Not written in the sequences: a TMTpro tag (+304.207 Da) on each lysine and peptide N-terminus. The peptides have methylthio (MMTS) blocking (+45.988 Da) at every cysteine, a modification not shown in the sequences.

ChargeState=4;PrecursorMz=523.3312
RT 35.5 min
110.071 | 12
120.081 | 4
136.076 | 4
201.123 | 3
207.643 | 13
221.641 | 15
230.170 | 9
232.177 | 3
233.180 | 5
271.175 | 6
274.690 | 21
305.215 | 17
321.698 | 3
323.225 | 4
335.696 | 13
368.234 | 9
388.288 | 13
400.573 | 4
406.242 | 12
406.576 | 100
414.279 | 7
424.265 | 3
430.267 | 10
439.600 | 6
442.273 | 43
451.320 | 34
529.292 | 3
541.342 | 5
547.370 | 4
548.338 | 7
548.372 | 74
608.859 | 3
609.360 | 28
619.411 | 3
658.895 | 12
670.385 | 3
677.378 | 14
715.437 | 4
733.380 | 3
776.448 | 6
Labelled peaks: 451.320 (y1 +K) | 548.372 (y2 +P) | 274.690 (y2^2+) | 442.273 (b1 +H) | 221.641 (b1^2+) | 541.342 (b2 +V) | 271.175 (b2^2+) | 670.385 (b3 +E) | 335.696 (b3^2+) | 368.234 (b4^3+ +K) | 609.360 (b5^2+ +D) | 406.576 (b5^3+) | 658.895 (b6^2+ +V) | 439.600 (b6^3+) | 715.437 (b7^2+ +L) | 414.279 (a1) | 548.338 (int KD) | 677.378 (int EKD) | 776.448 (int VEKD) | 110.071 (imm. H) | 305.215 (tag ion)
Top hit: HVEKDVLIPK (prob. 99%)
Modifications: only the fixed ones; Monoisotopic mass: 2089.3081 Da; Mass error: -5.9 ppm; Bonds covered: 9 of 9; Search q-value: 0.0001; Protein match: COX assembly mitochondrial protein homolog (CMC1, Q7Z7K0); Residues: 12-21; Observed mass: 2089.296 Da; Residues the ladder does not order: none

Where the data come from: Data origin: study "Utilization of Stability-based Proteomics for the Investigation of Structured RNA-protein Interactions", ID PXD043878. The sample derives from Homo sapiens. Experimental condition: strain: LNCaP; material: nuclear lysate. The protease used was trypsin. Fragmentation was carried out by HCD, with Orbitrap Exploris 480 as the instrument.